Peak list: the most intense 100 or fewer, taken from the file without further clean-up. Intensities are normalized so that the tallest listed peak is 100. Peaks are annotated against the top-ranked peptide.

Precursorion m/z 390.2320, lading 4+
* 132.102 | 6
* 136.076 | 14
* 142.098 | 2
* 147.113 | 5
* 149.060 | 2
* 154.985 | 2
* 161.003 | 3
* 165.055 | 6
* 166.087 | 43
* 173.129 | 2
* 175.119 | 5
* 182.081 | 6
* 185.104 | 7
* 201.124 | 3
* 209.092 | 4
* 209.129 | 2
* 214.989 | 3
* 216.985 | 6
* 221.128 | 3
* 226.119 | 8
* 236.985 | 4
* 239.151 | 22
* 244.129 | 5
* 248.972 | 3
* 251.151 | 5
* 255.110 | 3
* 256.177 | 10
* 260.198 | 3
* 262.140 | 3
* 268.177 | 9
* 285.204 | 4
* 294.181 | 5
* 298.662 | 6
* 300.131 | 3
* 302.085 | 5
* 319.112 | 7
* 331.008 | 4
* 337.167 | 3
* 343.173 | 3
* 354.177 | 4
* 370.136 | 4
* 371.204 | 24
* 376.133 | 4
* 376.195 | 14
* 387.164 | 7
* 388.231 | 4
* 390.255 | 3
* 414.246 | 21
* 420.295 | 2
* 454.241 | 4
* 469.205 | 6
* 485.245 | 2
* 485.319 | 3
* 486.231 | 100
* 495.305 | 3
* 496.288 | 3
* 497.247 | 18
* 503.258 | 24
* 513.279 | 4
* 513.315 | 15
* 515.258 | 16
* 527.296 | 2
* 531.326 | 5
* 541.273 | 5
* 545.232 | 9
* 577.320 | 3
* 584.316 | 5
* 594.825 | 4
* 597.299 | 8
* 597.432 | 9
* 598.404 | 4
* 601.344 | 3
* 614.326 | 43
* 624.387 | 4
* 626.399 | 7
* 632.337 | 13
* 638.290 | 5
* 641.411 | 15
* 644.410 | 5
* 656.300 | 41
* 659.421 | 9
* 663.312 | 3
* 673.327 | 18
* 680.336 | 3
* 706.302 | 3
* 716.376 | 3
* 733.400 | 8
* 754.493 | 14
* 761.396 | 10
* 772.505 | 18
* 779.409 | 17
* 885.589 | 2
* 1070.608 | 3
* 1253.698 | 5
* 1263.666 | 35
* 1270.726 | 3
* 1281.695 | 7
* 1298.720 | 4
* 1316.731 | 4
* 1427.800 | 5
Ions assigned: 132.102 y1, 260.198 y2, 644.410 y5, 772.505 y6, 885.589 y7, 285.204 b2, 414.246 b3, 673.327 b6, 337.167 b6 2+, 1070.608 b9, 1298.720 b11, 626.399 y5-H2O, 754.493 y6-H2O, 268.177 b2-NH3, 454.241 b4-NH3, 541.273 b5-NH3, 656.300 b6-NH3, 527.296 b9-NH3 2+, 1281.695 b11-NH3, 1270.726 a11
Shortlist:
1) KREGSDIKRVEKI: 0.99
Modified residues: none; Elemental formula: C66H120N22O21; Theoretical neutral mass: 1556.8998 Da; Mass error: -0.6 ppm; Matched intensity: 20%; Bonds covered: 8 of 12; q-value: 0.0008; Source protein: DnaJ homolog subfamily B member 13 (dnj-13, Q20774); Taxon: Caenorhabditis elegans; Measured neutral mass: 1556.899 Da; Cleavage: one end was not made by the enzyme

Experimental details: Sample origin: Caenorhabditis elegans. Protease used: chymotrypsin.